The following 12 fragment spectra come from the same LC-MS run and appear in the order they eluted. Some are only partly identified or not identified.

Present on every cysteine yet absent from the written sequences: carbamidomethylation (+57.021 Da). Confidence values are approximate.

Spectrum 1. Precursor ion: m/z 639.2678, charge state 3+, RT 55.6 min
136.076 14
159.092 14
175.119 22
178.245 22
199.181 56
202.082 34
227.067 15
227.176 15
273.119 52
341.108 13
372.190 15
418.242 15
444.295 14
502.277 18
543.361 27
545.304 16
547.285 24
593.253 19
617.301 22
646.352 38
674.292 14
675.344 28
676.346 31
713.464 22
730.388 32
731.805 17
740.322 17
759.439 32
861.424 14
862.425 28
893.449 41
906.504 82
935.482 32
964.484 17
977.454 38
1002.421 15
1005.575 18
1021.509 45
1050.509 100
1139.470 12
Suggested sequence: EN(-17.03)NIDHAHDFFDESSR [speculative, 25%]; else ENN(-17.03)IDHAHDFFDESSR [speculative, 10%]
The doubt is over which residue is modified.
Neutral mass: 1914.782 Da
Peak assignments, taking the likeliest candidate:
y1+	175.12
y5+	593.25
y6+	740.32
y8+	1002.42
y9+	1139.47
y11++	674.29
y12++	731.81
b2+	227.07
b3+	341.11

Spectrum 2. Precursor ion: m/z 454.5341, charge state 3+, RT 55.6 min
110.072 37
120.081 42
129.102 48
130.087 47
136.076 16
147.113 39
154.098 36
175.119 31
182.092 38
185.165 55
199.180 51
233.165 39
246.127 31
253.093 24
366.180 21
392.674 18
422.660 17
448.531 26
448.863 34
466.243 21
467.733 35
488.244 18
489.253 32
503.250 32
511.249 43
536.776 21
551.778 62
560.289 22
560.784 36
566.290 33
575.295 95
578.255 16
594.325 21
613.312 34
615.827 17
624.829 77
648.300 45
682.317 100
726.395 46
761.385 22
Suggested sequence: HDIPDLDELEK and a calcium ion in place of two protons (+37.947 Da), position not fixed by the fragments [good, 90%]
Neutral mass: 1360.580 Da
Peak assignments:
y1+	147.11
y6++	392.67
b2+	253.09
b3+	366.18
b5+	578.26
b7++	422.66
y1-H2O+	129.10
y1-NH3+	130.09
precursor-H2O+++	448.53
precursor-NH3+++	448.86
imm. H	110.07

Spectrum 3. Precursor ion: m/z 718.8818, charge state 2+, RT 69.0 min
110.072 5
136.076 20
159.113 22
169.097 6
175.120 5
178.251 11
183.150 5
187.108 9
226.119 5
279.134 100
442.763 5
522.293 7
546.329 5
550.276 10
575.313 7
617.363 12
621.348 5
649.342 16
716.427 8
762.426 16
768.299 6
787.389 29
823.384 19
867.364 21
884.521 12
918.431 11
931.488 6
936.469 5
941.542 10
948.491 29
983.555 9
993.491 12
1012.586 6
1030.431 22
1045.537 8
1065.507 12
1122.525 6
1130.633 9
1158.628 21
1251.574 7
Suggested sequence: LNHGQVLGEPIPY [firm, 99%]
Elemental formula: C66H101N17O19 | Precursor mass error: +2.1 ppm | Explained intensity: 44% | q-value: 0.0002 | Neutral mass: 1435.749 Da
Peak assignments:
y2+	279.13
b5+	550.28
b6+	649.34
b7+	762.43
b9+	948.49
b10+	1045.54
b11+	1158.63
a6+	621.35
a11+	1130.63
imm. H	110.07
imm. Y	136.08

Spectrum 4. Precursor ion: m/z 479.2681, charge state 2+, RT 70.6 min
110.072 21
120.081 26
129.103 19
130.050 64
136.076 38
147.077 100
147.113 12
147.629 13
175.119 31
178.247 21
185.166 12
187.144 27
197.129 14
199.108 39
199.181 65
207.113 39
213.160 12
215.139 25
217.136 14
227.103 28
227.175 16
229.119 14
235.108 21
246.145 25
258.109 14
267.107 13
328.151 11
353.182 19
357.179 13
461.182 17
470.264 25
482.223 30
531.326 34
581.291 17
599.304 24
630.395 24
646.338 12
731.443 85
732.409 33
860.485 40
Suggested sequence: PETVATAIR [good, 90%]
Elemental formula: C41H72N12O14 | Precursor mass error: -7.8 ppm | Explained intensity: 32% | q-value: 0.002 | Neutral mass: 956.522 Da
Peak assignments:
y1+	175.12
y5+	531.33
y6+	630.40
y7+	731.44
y8+	860.49
b2+	227.10
b3+	328.15
b6+	599.30
b6-H2O+	581.29
a2+	199.11
precursor-H2O++	470.26

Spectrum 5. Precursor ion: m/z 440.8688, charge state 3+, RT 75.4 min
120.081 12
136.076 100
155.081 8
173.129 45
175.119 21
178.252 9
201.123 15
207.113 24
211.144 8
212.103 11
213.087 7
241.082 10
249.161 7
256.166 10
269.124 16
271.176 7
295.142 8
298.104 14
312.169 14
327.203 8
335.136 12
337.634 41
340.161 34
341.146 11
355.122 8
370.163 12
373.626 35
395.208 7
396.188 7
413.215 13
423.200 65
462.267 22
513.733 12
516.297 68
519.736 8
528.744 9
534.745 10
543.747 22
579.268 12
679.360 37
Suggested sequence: YAPFNDLSSLR, carrying a calcium ion in place of two protons (+37.947 Da) at an undetermined site [tentative, 40%]
Neutral mass: 1319.585 Da
Peak assignments:
y1+	175.12
y4+	462.27
y9++	543.75
y10++	579.27
y2-NH3+	271.18
y9-H2O++	534.75
a2+	207.11
imm. F	120.08
imm. Y	136.08

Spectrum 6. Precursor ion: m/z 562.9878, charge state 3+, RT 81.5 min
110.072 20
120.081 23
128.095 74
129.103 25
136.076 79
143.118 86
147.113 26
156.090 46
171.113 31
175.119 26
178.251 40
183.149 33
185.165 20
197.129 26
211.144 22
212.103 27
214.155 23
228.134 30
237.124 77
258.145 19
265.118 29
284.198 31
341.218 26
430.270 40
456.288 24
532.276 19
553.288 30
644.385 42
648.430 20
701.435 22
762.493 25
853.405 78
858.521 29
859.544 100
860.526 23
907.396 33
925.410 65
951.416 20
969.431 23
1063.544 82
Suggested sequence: GILVQLPLPDHIDEK [good, 85%]
Elemental formula: C77H127N19O23 | Precursor mass error: +3.8 ppm | Explained intensity: 29% | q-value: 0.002 | Source protein: Bifunctional protein FolD (folD, Q2RIB4) | Protein's organism: Moorella thermoacetica | Neutral mass: 1685.942 Da
Peak assignments:
y1+	147.11
y7+	853.41
y9+	1063.54
y9++	532.28
b2+	171.11
b3+	284.20
y1-H2O+	129.10
y2-H2O+	258.15
a2+	143.12
int(LVQ)	341.22
imm. H	110.07

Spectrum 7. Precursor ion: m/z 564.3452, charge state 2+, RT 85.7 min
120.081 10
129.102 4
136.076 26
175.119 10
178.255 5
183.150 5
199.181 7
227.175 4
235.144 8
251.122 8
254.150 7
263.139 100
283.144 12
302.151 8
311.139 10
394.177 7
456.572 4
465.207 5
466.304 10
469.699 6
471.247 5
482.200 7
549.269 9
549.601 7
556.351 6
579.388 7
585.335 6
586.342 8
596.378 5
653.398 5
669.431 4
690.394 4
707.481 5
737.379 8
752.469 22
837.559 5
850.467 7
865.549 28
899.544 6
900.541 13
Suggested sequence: TGKPVLGVIPF [fair, 75%]
Neutral mass: 1126.676 Da
Peak assignments:
y2+	263.14
b6+	596.38
b7+	653.40
b8+	752.47
b9+	865.55
a9+	837.56
int(PVLGV)	466.30
int(PVLGVI)	579.39
imm. F	120.08

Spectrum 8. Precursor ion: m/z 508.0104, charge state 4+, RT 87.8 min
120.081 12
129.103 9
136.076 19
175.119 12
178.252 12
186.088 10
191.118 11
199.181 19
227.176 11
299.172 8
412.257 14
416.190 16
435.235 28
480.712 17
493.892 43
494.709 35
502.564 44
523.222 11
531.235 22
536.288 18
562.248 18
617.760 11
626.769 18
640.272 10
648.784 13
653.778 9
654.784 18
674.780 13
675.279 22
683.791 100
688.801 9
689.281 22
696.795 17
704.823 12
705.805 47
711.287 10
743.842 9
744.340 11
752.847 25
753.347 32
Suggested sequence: ILANLPVTTLETSYQEAK with a calcium ion in place of two protons (+37.947 Da); the site is not settled [speculative, 35%]
Neutral mass: 2028.012 Da
Peak assignments:
y11++	654.78
y13++	752.85
b2+	227.18
b4+	412.26
y1-H2O+	129.10
y13-H2O++	743.84
y13-NH3++	744.34
a2+	199.18
imm. Y	136.08
y13++ iso1	753.35

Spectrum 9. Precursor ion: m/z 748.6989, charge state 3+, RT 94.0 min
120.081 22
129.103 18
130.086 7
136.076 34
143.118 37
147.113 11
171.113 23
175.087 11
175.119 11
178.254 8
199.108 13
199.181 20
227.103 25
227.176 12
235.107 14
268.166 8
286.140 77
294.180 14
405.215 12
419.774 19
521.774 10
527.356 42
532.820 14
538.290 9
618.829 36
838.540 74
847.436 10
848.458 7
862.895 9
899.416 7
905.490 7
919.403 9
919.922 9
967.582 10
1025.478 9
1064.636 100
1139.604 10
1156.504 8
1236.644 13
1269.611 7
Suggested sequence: GLYIFSHASALGNAPADNLFK plus a calcium ion in place of two protons (+37.947 Da), site not determined [tentative, 40%]
Neutral mass: 2243.075 Da
Peak assignments:
y1+	147.11
y2+	294.18
y17++	899.42
b2+	171.11
b18++	919.40
y1-H2O+	129.10
y1-NH3+	130.09
a2+	143.12
imm. F	120.08
imm. Y	136.08

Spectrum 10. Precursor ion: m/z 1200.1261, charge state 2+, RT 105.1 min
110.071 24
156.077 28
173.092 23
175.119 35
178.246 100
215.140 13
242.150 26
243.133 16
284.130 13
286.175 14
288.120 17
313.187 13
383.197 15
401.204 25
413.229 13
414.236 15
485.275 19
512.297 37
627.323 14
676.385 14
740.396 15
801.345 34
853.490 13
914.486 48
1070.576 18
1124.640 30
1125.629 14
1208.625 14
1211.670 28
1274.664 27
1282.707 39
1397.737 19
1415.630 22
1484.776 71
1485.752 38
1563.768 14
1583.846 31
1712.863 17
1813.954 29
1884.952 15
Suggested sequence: LTGELATEVSDASGTLLLDVTHR isolated at M+1 [firm, 99%]
Elemental formula: C102H172N28O38 | Explained intensity: 60% | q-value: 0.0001 | Source protein: Xylulose kinase (xylB, Q2RGW8) | Protein's organism: Moorella thermoacetica | Neutral mass: 2398.238 Da (M+1 peak)
Peak assignments:
y1+	175.12
y3+	413.23
y4+	512.30
y5+	627.32
y6+	740.40
y7+	853.49
y10+	1124.64
y11+	1211.67
y12+	1282.71
y13+	1397.74
y14+	1484.78
y15+	1583.85
y16+	1712.86
y17+	1813.95
y18+	1884.95
b2+	215.14
b4+	401.20
b9+	914.49
b4-H2O+	383.20
int(AT)	173.09
int(EL)	243.13
int(LAT)	286.18
int(TGE)	288.12
imm. H	110.07

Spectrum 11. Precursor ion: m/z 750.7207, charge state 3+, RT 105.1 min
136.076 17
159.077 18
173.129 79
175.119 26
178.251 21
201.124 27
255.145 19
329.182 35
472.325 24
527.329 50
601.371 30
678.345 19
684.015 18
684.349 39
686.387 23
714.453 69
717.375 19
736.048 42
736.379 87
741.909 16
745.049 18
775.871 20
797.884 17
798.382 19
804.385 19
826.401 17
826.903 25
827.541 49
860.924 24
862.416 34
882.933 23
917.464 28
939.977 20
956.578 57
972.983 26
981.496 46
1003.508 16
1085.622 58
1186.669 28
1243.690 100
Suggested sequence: TVQLLTPTFGGVNLEDIAAPR and a calcium ion in place of two protons (+37.947 Da), position not fixed by the fragments [tentative, 40%]
Neutral mass: 2249.140 Da
Peak assignments:
y1+	175.12
y5+	527.33
y15++	797.88
y19+++	684.02
b2+	201.12
b3+	329.18
y2-NH3+	255.15
a2+	173.13
precursor-NH3+++	745.05
y19+++ iso1	684.35
y15++ iso1	798.38

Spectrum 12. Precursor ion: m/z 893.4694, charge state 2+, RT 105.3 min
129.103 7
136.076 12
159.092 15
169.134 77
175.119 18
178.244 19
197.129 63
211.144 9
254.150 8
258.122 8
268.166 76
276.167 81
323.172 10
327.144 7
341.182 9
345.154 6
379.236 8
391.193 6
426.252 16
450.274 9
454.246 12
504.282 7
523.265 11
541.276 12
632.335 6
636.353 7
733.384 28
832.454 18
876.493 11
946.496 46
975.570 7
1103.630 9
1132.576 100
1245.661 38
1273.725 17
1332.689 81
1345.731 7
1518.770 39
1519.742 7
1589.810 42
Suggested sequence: PVAWSIWNVTQLDTR [firm, 99%]
Elemental formula: C82H124N22O23 | Precursor mass error: +1.8 ppm | Explained intensity: 85% | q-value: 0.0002 | Source protein: DUF4380 domain-containing protein (Moth_2023, Q2RGX0) | Protein's organism: Moorella thermoacetica | Neutral mass: 1784.924 Da
Peak assignments:
y1+	175.12
y2+	276.17
y3+	391.19
y4+	504.28
y5+	632.34
y6+	733.38
y7+	832.45
y8+	946.50
y9+	1132.58
y10+	1245.66
y11+	1332.69
y12+	1518.77
y13+	1589.81
b2+	197.13
b3+	268.17
b4+	454.25
b5+	541.28
b5-H2O+	523.27
b6-H2O+	636.35
a2+	169.13
a4+	426.25
int(AW)	258.12
int(AWS-H2O)	327.14
int(AWS)	345.15
imm. W	159.09

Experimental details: Sample origin: Moorella thermoacetica ATCC 39073. The sample: strain: ATCC 39073. Digestion enzyme: trypsin. Fragmentation was carried out by HCD, with Orbitrap Fusion Lumos as the instrument.